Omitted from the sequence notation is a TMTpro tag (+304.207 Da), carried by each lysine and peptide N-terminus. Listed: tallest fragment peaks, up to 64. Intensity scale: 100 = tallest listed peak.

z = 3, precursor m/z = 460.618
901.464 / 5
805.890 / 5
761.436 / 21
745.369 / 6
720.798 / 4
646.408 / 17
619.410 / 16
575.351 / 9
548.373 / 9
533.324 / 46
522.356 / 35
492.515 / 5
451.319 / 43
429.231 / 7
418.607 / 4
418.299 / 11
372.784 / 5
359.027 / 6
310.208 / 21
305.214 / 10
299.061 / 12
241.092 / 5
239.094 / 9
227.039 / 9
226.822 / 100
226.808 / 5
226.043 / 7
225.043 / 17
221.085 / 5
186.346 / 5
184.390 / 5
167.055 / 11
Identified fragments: [(451.319, "y1"), (522.356, "y2"), (619.410, "y3"), (310.208, "y3^2"), (418.299, "b1"), (533.324, "b2"), (646.408, "b3"), (761.436, "b4"), (305.214, "cleaved tag")]
First choice: IDIDPAK
Confidence: near certain, 99%
Other contenders: none found
Mods: only the fixed ones
Calculated monoisotopic mass: 1378.8317 Da
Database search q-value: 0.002
From protein: Uncharacterized protein (Bd2072, Q6MLE0)
Protein positions: 270-276
Organism: Bdellovibrio bacteriovorus

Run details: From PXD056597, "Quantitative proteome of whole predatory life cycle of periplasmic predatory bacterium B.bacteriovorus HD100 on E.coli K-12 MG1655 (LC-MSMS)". The sample under study is from Bdellovibrio bacteriovorus HD100. Conditions of this sample: strain: HD100 and K-12 MG1655; material: cell pellet; genotype: wild type; medium: Ca/HEPES buffer. Proteins were cut into peptides with trypsin. The instrument in this experiment was Orbitrap Fusion Lumos.